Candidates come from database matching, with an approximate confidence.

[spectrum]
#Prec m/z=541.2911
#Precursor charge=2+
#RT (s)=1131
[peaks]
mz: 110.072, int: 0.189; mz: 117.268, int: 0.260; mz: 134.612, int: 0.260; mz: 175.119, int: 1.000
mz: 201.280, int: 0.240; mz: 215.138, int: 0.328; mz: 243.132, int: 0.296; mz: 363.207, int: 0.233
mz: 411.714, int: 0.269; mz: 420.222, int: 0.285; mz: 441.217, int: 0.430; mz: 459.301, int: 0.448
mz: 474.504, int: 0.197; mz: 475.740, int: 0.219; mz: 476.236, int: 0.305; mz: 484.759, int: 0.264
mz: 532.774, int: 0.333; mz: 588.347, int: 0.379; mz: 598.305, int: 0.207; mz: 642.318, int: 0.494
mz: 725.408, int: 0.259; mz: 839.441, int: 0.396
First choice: IENHEGVKR (prob. 99%)
Modified residues: none
Mass error: +0.0 ppm
Backbone bonds with an ion: 6 of 8
Source protein: Pyruvate kinase PKLR (PKLR, P30613)
Location: 314-322
Protein's organism: Homo sapiens
Precursor neutral mass: 1080.568 Da
Order not fixed by the main ion series: G6-K8
Interpreted peaks: y1 175.12, y4 459.30, y5 588.35, y6 725.41, y6++ 363.21, y7 839.44, y7++ 420.22, y8++ 484.76, b2 243.13, y7-NH3++ 411.71, y8-H2O++ 475.74, y8-NH3++ 476.24, a2 215.14, prec-NH3++ 532.77, immonium H 110.07

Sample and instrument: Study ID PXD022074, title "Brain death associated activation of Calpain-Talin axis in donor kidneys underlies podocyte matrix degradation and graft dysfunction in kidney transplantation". Source organism: Homo sapiens. Biopsies homogenised in RIPA with inhibitors; pools of five per outcome separated by SDS-PAGE, lanes cut into horizontal slices, in-gel reduction, alkylation and trypsin digestion; nano-UHPLC-MS/MS on Q Exactive HF, label-free. Sample conditions: run type: fraction series; material: kidney cortex biopsy, pooled; fraction: gel slice 12. Proteins were subjected to digestion with trypsin. The instrument in this experiment was Q Exactive HF.